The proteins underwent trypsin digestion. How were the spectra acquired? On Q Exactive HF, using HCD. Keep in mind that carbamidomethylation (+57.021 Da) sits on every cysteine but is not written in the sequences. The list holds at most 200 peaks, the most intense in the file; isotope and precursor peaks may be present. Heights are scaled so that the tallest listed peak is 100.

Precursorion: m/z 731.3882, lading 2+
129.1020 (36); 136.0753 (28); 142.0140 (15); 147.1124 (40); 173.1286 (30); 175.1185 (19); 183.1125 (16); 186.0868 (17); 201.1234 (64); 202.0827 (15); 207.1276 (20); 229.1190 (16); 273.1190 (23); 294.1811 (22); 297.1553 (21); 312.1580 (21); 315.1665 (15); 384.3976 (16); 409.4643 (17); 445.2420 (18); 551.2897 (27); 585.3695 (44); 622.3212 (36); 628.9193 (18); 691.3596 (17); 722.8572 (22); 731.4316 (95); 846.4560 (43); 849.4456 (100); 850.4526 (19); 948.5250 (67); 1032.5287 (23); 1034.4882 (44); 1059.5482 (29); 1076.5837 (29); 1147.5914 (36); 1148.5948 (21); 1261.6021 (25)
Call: ISNAQVNLAEQFK
Certainty: 99%
Molecular formula: C64H104N18O21
Precursor error: -0.3 ppm
Intensity explained: 57%
Cleavages seen: 9 of 12
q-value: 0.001
Neutral mass: 1460.762 Da
Residues the ladder does not order: I1-S2, N7-L8, E10-Q11
Fragment matches:
y1-H2O	129.1020
y1	147.1124
a2	173.1286
b2-H2O	183.1125
int NA	186.0868
b2	201.1234
int SN	202.0827
int SNA	273.1190
y2	294.1811
b3-H2O	297.1553
b3	315.1665
y4	551.2897
y5	622.3212
y7	849.4456
y7 M+1	850.4526
y8	948.5250
y9-NH3	1059.5482
y9	1076.5837
y10	1147.5914
y10 M+1	1148.5948